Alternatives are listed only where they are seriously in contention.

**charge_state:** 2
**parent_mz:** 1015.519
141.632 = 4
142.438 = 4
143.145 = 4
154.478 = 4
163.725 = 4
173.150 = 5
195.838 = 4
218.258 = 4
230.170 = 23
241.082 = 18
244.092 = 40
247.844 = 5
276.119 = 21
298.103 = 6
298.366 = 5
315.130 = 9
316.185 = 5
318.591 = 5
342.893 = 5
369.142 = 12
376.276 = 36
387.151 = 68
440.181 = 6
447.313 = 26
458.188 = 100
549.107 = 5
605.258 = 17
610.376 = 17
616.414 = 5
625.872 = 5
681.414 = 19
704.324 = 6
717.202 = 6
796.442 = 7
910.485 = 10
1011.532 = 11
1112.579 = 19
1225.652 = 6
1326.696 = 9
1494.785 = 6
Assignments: 458.188 b4, 387.151 b3, 244.092 int(DQ), 376.276 y1, 447.313 y2, 230.170 cleaved tag, 681.414 y4, 1112.579 y8, 241.082 b2-H2O, 610.376 y3, 605.258 b5, 369.142 b3-H2O, 1011.532 y7, 910.485 y6, 315.130 int(DQA), 796.442 y5, 1225.652 y9, 704.324 b6, 440.181 b4-H2O, 316.185 int(TLT)
Candidates:
  [+42.0106]-TDQAFVTLTTNDAYAK[+229.1629] (very strong)
Monoisotopic mass: 2029.0207 Da
Share of listed intensity explained: 80%
Bond coverage: 13 of 15
Order taken from the database: T1-Q3

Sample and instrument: Organism(s): Canis lupus familiaris. Sample details: strain: MDCK-II. Enzymatic digestion was performed using trypsin. Run on Orbitrap Fusion Lumos.